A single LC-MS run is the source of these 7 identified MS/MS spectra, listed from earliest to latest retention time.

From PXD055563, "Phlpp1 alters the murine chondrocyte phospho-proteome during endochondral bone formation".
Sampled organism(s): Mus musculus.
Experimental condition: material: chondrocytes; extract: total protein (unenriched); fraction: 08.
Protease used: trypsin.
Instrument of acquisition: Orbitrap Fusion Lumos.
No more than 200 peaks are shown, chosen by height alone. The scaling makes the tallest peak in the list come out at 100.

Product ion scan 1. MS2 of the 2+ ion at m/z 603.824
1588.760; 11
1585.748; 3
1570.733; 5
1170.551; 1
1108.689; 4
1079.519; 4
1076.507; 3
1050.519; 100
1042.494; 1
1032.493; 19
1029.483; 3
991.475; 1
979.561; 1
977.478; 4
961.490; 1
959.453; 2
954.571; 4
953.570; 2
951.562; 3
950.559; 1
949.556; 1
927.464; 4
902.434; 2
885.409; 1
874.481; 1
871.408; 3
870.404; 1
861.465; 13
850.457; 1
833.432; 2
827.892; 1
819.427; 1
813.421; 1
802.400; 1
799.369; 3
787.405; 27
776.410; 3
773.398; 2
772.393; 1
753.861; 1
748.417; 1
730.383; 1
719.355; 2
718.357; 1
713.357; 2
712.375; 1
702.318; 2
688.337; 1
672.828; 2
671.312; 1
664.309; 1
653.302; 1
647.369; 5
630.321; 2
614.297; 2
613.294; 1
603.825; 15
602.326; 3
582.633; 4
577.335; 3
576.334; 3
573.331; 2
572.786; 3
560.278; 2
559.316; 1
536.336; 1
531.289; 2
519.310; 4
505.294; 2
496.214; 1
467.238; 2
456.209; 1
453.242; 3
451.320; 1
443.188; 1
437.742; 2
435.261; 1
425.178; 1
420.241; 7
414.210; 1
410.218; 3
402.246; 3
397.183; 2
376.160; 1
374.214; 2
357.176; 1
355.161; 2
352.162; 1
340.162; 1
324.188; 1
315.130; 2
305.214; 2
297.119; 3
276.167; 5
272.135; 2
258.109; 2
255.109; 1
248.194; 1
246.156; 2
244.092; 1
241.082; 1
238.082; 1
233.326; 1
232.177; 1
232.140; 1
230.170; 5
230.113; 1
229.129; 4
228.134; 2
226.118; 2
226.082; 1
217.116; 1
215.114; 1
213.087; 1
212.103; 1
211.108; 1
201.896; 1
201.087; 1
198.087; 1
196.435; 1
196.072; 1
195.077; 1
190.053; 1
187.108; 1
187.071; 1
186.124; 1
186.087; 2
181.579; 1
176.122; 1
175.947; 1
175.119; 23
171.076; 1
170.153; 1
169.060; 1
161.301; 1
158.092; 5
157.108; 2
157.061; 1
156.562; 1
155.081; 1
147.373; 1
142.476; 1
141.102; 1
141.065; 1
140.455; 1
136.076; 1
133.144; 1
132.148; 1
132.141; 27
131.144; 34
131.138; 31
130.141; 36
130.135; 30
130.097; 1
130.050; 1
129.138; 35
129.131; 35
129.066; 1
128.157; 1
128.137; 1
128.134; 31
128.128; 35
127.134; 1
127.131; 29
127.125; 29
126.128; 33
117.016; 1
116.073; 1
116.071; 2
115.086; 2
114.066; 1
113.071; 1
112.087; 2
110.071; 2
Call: (tmtpro)-DVQEGQAR (confident)
PTMs: a TMTpro tag on the N-terminus
Monoisotopic mass: 1205.6325 Da
Matched intensity: 61%
Measured neutral mass: 1205.633 Da
Explained peaks:
ion	m/z
Imm-R-NH3	112.087
reporter	126.128
reporter	127.125
reporter	127.131
reporter	127.134
reporter	128.128
reporter	128.134
reporter	128.137
reporter	129.131
reporter	129.138
reporter	130.135
reporter	130.141
reporter	131.138
reporter	131.144
reporter	132.141
reporter	132.148
reporter	133.144
y1-H2O	157.108
y1-NH3	158.092
y1	175.119
y1 isotope	176.122
y2-NH3	229.129
y2	246.156
internal QEG-H2O	297.119
intact tag	305.214
internal QEG	315.130
internal VQE	357.176
y3	374.214
y4-NH3	414.210
b1	420.241
internal QEGQ	443.188
b2	519.310
y5	560.278
p 2+	603.825
b3	647.369
y6-NH3	671.312
y6	688.337
a4	748.417
b4	776.410
y7	787.405
b5	833.432
b6	961.490

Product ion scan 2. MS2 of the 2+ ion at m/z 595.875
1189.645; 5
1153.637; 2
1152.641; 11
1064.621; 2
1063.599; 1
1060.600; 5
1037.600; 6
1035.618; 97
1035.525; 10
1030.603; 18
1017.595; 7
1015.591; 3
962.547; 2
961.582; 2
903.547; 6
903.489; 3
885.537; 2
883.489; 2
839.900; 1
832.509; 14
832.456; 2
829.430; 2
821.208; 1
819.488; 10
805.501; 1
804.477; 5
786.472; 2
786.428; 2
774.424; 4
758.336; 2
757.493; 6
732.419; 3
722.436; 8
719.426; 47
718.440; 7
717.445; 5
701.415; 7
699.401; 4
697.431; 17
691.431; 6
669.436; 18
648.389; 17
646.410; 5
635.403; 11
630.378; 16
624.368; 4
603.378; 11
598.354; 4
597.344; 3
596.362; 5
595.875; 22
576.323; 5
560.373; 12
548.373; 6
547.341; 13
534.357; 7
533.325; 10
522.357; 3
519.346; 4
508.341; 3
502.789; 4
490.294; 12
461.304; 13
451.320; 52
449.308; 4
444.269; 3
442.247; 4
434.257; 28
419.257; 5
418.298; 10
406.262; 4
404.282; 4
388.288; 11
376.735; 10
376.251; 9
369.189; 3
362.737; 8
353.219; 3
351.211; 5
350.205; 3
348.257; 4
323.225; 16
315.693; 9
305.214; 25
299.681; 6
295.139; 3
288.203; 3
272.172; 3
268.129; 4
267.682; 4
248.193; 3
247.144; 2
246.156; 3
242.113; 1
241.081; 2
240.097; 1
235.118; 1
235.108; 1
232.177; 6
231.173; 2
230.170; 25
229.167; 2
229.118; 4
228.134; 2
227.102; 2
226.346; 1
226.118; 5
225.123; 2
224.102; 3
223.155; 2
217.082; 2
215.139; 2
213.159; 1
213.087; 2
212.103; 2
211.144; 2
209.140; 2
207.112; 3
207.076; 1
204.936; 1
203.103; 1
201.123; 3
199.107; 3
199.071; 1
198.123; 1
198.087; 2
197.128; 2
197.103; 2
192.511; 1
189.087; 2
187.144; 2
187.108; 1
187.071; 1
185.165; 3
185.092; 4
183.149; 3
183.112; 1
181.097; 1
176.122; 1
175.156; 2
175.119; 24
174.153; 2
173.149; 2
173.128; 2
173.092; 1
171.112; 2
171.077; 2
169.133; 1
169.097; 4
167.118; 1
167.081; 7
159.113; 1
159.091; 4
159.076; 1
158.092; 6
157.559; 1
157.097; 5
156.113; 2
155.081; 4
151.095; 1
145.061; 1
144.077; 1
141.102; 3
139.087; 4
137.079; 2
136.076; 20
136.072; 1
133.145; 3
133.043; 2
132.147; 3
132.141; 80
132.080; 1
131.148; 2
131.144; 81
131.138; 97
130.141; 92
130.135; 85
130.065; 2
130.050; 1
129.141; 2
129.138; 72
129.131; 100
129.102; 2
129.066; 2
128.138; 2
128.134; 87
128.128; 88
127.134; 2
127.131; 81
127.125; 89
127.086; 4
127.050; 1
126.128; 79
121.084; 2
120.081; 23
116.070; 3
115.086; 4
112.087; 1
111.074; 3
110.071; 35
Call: (tmtpro)-EVIASVIR (probable)
PTMs: a TMTpro tag on the N-terminus
Monoisotopic mass: 1189.7355 Da
Matched intensity: 56%
Measured neutral mass: 1189.735 Da
Explained peaks:
ion	m/z
Imm-R-NH3	112.087
reporter	126.128
reporter	127.125
reporter	127.131
reporter	127.134
reporter	128.128
reporter	128.134
reporter	128.138
reporter	129.131
reporter	129.138
reporter	129.141
reporter	130.135
reporter	130.141
reporter	131.138
reporter	131.144
reporter	131.148
reporter	132.141
reporter	132.147
reporter	133.145
y1-NH3	158.092
y1	175.119
y1 isotope	176.122
y2	288.203
intact tag	305.214
a1	406.262
b1	434.257
b2	533.325
p 2+	595.875
b3	646.410
b4	717.445
y7	757.493
b5-H2O	786.472
b5	804.477
b6-H2O	885.537
b6	903.547

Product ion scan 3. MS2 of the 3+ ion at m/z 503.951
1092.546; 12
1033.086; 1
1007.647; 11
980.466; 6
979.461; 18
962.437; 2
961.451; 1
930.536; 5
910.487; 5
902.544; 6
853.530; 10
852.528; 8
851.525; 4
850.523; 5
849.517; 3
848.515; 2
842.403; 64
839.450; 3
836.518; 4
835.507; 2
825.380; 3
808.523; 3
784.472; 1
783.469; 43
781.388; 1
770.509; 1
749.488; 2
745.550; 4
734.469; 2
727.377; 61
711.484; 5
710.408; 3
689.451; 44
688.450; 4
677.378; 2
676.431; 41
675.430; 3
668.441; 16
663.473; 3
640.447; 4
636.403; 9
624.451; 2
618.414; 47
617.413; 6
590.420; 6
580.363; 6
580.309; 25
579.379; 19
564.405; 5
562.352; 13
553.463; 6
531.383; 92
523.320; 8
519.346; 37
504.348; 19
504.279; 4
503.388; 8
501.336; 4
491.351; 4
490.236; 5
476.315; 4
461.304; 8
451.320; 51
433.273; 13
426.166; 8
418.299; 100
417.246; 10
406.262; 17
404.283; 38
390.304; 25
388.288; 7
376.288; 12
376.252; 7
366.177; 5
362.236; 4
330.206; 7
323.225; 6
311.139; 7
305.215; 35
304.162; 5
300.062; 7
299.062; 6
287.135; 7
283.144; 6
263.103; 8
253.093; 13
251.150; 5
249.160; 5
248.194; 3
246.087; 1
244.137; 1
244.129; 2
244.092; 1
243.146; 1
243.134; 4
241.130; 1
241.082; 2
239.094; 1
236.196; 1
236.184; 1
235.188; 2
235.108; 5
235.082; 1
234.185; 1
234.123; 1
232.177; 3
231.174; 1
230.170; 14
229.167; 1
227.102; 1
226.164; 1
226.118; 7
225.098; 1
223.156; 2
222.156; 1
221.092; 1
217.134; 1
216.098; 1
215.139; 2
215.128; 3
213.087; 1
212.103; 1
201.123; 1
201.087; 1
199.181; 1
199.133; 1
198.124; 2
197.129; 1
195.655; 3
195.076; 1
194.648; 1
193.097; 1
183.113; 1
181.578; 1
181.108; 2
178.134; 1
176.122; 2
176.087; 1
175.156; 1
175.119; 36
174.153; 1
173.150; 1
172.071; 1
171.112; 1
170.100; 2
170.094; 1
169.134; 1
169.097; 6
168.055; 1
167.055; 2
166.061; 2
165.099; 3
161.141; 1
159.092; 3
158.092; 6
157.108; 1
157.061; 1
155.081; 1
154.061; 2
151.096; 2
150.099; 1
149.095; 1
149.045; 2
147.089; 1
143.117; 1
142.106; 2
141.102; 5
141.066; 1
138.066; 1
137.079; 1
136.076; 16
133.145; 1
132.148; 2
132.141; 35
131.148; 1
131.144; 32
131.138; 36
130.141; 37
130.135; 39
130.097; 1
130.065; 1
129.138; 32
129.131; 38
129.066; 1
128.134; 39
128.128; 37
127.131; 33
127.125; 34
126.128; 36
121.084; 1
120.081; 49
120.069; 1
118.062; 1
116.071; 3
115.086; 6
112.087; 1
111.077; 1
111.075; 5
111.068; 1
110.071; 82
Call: (tmtpro)-ILHDFYIER (confident)
PTMs: a TMTpro tag on the N-terminus
Monoisotopic mass: 1508.8312 Da
Matched intensity: 64%
Measured neutral mass: 1508.831 Da
Explained peaks:
ion	m/z
Imm-H	110.071
Imm-H isotope	111.075
Imm-R-NH3	112.087
Imm-F	120.081
Imm-F isotope	121.084
reporter	126.128
reporter	127.125
reporter	127.131
reporter	128.128
reporter	128.134
reporter	129.131
reporter	129.138
reporter	130.135
reporter	130.141
reporter	131.138
reporter	131.144
reporter	131.148
reporter	132.141
reporter	132.148
reporter	133.145
Imm-Y	136.076
Imm-Y isotope	137.079
y1-H2O	157.108
y1-NH3	158.092
y1	175.119
y1 isotope	176.122
internal IE-CO	215.139
internal LH-CO	223.156
internal HD-CO	225.098
internal DF-CO	235.108
internal IE	243.134
internal LH	251.150
internal HD	253.093
internal DF	263.103
internal FY-CO	283.144
y2-NH3	287.135
y2	304.162
intact tag	305.215
internal FY	311.139
internal LHD	366.177
a1	390.304
y3	417.246
b1	418.299
internal DFY	426.166
y7 2+	490.236
b2	531.383
y4	580.309
a3	640.447
b3	668.441
y5	727.377
b4	783.469
b4 isotope	784.472
y6-NH3	825.380
y6	842.403
a5	902.544
b5	930.536
y7-H2O	961.451
y7-NH3	962.437
y7	979.461
y7 isotope	980.466
y8	1092.546

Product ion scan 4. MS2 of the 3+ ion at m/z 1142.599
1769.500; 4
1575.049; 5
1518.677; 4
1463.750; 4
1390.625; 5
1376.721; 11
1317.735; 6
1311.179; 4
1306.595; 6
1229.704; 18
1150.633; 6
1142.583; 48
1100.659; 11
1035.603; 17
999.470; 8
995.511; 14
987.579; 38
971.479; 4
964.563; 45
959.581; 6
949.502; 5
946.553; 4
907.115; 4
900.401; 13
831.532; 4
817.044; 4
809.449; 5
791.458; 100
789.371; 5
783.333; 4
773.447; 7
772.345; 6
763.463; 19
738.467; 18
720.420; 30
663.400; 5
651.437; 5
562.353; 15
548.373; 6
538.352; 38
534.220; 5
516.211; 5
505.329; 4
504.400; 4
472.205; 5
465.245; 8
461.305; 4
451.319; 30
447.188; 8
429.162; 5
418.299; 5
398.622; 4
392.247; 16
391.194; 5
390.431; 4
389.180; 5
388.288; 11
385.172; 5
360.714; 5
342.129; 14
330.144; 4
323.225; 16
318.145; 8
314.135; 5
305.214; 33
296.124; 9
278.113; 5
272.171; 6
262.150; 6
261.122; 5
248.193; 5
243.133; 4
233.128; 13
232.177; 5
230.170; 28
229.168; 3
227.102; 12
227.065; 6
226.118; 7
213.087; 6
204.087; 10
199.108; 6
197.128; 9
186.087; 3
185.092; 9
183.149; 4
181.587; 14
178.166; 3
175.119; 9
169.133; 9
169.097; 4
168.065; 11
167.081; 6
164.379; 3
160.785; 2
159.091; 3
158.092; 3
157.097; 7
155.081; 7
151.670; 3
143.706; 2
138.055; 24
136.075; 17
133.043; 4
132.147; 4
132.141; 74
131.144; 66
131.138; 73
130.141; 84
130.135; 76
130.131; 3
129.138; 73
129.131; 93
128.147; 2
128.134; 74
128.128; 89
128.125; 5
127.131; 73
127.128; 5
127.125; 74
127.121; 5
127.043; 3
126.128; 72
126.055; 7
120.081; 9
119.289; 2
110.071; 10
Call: (tmtpro)-SLGTGAPVIESPYGESISPEDAPESISK(tmtpro) (confident)
PTMs: a TMTpro tag on the N-terminus and a TMTpro tag on K28
Monoisotopic mass: 3424.7747 Da
Matched intensity: 78%
Measured neutral mass: 3424.775 Da
Explained peaks:
ion	m/z
reporter	126.128
reporter	127.121
reporter	127.125
reporter	127.128
reporter	127.131
reporter	128.125
reporter	128.128
reporter	128.134
reporter	129.131
reporter	129.138
reporter	130.131
reporter	130.135
reporter	130.141
reporter	131.138
reporter	131.144
reporter	132.141
reporter	132.147
Imm-Y	136.075
internal SP-CO	157.097
internal SP-H2O	167.081
internal AP	169.097
internal PV-CO	169.133
internal SP	185.092
internal PV	197.128
internal PE-CO	199.108
internal GAP	226.118
internal PE	227.102
internal PY-CO	233.128
internal IE	243.133
internal PY	261.122
internal ESP-H2O	296.124
intact tag	305.214
internal ESP	314.135
internal PYG	318.145
internal PED	342.129
internal APES	385.172
b1	392.247
internal SPED	429.162
internal PYGE	447.188
y1	451.319
b2	505.329
internal PYGES	534.220
y2	538.352
b3	562.353
y3	651.437
b4	663.400
b5	720.420
y4	738.467
a6	763.463
b6-H2O	773.447
b6	791.458
y6-H2O	946.553
a8	959.581
y6	964.563
b8	987.579
y7	1035.603
b9	1100.659
y8	1150.633
b10	1229.704
y10	1376.721
y11	1463.750

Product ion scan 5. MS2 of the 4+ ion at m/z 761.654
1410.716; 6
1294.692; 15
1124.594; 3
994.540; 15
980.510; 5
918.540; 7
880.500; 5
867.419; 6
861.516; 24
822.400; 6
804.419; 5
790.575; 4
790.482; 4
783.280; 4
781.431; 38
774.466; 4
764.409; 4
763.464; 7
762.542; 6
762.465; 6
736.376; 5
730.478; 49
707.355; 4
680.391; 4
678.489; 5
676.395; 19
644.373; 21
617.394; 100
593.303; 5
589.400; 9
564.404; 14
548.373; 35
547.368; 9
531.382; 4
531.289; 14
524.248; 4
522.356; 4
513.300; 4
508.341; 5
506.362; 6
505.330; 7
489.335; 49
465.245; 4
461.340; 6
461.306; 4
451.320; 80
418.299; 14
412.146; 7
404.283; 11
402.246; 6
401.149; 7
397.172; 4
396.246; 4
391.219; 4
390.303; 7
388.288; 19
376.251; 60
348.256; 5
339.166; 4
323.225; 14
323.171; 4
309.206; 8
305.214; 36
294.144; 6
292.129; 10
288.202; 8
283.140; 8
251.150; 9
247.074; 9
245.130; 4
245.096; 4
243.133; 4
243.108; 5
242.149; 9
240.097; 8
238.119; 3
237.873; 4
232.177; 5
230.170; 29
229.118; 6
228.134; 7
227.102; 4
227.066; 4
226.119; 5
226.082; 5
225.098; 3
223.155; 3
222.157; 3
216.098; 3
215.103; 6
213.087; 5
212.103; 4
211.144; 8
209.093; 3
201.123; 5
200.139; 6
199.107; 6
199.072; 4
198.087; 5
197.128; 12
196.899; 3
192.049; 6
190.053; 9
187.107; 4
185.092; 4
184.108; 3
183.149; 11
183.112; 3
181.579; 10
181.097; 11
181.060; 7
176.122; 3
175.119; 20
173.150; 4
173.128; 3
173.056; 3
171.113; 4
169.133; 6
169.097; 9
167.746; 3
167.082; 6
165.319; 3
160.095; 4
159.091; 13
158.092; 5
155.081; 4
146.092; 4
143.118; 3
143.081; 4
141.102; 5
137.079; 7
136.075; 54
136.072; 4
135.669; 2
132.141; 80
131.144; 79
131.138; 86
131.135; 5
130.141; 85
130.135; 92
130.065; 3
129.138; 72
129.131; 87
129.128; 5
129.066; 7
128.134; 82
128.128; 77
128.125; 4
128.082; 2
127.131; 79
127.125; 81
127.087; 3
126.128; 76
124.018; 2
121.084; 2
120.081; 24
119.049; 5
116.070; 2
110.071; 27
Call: (tmtpro)-AIQIMYQNLQQDGLENVHLEQVR (confident)
PTMs: a TMTpro tag on the N-terminus
Monoisotopic mass: 3042.5881 Da
Matched intensity: 67%
Measured neutral mass: 3042.587 Da
Explained peaks:
ion	m/z
Imm-H	110.071
reporter	126.128
reporter	127.125
reporter	127.131
reporter	128.125
reporter	128.128
reporter	128.134
reporter	129.128
reporter	129.131
reporter	129.138
reporter	130.135
reporter	130.141
reporter	131.135
reporter	131.138
reporter	131.144
reporter	132.141
Imm-Y	136.075
Imm-Y isotope	137.079
internal GL-CO	143.118
y1-NH3	158.092
internal GL	171.113
internal DG	173.056
y1	175.119
y1 isotope	176.122
internal NL-CO	200.139
internal HL-CO	223.155
internal NL	228.134
internal IQ	242.149
internal QN	243.108
internal LE	243.133
internal IM	245.130
internal HL	251.150
internal YQ	292.129
intact tag	305.214
a1	348.256
b1	376.251
y6 2+	391.219
y3	402.246
a2	461.340
b2	489.335
y4	531.289
a3	589.400
b3	617.394
y5	644.373
b4	730.478
y6-NH3	764.409
y6	781.431
b5	861.516
y7	880.500
y8	994.540

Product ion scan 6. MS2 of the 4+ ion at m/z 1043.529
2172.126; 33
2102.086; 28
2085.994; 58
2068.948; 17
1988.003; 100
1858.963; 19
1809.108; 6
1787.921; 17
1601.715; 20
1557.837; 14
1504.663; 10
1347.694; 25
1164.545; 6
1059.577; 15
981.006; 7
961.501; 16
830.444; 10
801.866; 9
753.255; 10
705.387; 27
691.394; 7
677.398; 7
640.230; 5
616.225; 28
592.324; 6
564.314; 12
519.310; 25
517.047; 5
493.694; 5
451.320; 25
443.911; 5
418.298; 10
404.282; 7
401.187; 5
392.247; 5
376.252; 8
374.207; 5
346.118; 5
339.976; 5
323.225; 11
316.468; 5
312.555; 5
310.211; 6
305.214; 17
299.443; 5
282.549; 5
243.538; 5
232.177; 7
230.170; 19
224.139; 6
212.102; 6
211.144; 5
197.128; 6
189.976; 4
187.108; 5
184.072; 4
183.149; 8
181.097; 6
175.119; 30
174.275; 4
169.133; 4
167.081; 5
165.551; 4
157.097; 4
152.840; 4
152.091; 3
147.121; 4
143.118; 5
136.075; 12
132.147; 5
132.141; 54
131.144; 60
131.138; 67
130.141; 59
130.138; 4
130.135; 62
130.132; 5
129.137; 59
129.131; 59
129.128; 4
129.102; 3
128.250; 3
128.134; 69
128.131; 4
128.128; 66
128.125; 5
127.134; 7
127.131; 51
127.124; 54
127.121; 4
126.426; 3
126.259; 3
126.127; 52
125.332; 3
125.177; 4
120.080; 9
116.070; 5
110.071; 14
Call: (tmtpro)-SEAWADNRLPLTEAELALIATPPEDSDMASLQQQR (probable)
PTMs: a TMTpro tag on the N-terminus
Monoisotopic mass: 4170.0864 Da
Matched intensity: 66%
Measured neutral mass: 4170.087 Da
Explained peaks:
ion	m/z
reporter	126.127
reporter	127.121
reporter	127.124
reporter	127.131
reporter	127.134
reporter	128.125
reporter	128.128
reporter	128.131
reporter	128.134
reporter	129.128
reporter	129.131
reporter	129.137
reporter	130.132
reporter	130.135
reporter	130.138
reporter	130.141
reporter	131.138
reporter	131.144
reporter	132.141
reporter	132.147
y2 2+	152.091
y1	175.119
intact tag	305.214
b1	392.247
b3	592.324
y7	830.444
y8	961.501
b9	1347.694
y13	1504.663
b11	1557.837
y14	1601.715
b13	1787.921
b14	1858.963
b15	1988.003
b17	2172.126

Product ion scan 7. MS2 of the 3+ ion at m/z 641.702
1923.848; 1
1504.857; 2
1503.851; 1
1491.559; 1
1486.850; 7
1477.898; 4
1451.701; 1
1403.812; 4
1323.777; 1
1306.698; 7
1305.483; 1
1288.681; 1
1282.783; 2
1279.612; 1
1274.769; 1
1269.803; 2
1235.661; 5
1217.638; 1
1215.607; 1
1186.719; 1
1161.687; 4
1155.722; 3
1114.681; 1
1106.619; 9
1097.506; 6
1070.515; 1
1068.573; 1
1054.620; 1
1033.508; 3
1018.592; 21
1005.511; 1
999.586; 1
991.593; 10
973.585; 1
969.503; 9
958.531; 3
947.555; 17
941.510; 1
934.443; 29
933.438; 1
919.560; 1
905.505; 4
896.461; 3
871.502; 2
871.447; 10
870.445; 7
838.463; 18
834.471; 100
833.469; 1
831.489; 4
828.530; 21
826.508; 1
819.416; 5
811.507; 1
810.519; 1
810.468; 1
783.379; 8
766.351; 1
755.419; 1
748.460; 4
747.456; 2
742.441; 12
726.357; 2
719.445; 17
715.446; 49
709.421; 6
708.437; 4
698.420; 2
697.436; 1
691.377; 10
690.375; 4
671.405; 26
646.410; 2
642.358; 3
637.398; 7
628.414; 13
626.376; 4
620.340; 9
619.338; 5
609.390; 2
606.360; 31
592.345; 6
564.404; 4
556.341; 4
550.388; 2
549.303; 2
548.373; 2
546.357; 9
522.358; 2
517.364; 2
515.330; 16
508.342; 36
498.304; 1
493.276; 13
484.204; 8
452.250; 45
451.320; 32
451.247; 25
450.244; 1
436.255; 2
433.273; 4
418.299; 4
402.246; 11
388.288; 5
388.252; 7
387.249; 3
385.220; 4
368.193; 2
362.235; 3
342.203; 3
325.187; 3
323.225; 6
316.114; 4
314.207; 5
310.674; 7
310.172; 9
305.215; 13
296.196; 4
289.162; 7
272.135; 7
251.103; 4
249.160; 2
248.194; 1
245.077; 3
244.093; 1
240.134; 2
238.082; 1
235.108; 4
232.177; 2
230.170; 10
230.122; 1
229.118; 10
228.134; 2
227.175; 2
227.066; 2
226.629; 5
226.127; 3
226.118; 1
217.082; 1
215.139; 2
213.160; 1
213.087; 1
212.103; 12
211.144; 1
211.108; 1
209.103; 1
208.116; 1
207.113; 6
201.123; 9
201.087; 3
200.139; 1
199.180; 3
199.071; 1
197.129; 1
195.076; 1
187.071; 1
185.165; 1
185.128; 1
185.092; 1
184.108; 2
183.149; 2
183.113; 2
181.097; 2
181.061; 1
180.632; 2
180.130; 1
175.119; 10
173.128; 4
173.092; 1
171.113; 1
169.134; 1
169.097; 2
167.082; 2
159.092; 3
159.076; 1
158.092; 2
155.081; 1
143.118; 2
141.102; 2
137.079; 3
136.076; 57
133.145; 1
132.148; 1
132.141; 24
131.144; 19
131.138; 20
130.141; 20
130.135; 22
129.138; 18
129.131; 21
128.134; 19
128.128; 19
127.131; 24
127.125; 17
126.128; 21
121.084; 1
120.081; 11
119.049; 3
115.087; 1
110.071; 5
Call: (tmtpro)-GMLLDLAYAYGK(tmtpro) (confident)
PTMs: a TMTpro tag on the N-terminus and a TMTpro tag on K12
Monoisotopic mass: 1922.0833 Da
Matched intensity: 46%
Measured neutral mass: 1922.084 Da
Explained peaks:
ion	m/z
reporter	126.128
reporter	127.125
reporter	127.131
reporter	128.128
reporter	128.134
reporter	129.131
reporter	129.138
reporter	130.135
reporter	130.141
reporter	131.138
reporter	131.144
reporter	132.141
reporter	132.148
reporter	133.145
Imm-Y	136.076
Imm-Y isotope	137.079
intact tag	305.215
internal LLD	342.203
b1	362.235
y1	451.320
b2	493.276
y2	508.342
b3	606.360
y3	671.405
b4	719.445
y4	742.441
b5	834.471
y5	905.505
a6	919.560
b6	947.555
b7	1018.592